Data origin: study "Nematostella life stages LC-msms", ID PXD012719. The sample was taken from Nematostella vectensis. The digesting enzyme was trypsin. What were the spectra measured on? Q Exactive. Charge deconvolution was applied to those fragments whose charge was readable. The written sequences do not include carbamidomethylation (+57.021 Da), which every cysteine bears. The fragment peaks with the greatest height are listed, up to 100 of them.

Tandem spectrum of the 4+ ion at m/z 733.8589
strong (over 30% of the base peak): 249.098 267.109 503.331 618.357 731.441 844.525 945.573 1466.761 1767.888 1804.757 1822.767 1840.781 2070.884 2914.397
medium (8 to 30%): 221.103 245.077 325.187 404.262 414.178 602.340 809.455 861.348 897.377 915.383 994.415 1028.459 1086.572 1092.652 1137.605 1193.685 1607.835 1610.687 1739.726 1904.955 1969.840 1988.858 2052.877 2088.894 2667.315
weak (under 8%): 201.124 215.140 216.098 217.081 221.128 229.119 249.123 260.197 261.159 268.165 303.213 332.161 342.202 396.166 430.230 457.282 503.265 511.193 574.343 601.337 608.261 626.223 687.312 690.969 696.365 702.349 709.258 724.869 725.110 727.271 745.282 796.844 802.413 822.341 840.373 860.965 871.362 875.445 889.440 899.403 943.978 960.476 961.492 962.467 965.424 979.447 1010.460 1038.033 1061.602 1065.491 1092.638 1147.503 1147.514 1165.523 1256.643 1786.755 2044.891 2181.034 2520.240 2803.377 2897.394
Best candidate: EHFDDTIGIHPTCSETFTLLDVTKR
P(correct): 99%
Lower-ranked matches: none found
Modifications: only the fixed ones
Elemental formula: C128H198N34O43S
Calculated mass: 2931.4073 Da
Bond coverage: 18 of 24
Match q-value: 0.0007
Protein's organism: Nematostella vectensis
Measured neutral mass: 2931.406 Da
Residues the ladder does not order: D4-T6, P11-S14, K24-R25
What each peak is:
mz,ion
303.213,y2
404.262,y3
503.331,y4
618.357,y5
731.441,y6
844.525,y7
945.573,y8
1092.638,y9
1193.685,y10
1767.888,y15
1904.955,y16
1038.033,y18^2
889.440,y23^3
2803.377,y24
267.109,b2
414.178,b3
745.282,b6
915.383,b8
1028.459,b9
1165.523,b10
1610.687,b14
1739.726,b15
1840.781,b16
2088.894,b18
601.337,y5-NH3
875.445,y15-H2O^2
943.978,y16-H2O^2
249.098,b2-H2O
396.166,b3-H2O
511.193,b4-H2O
626.223,b5-H2O
727.271,b6-H2O
897.377,b8-H2O
1010.460,b9-H2O
1147.514,b10-H2O
796.844,b14-H2O^2
1822.767,b16-H2O
1969.840,b17-H2O
2070.884,b18-H2O
201.124,internal-VT
215.140,internal-TI
217.081,internal-DT
221.128,internal-TF-CO
229.119,internal-LD
249.123,internal-TF
342.202,internal-LLD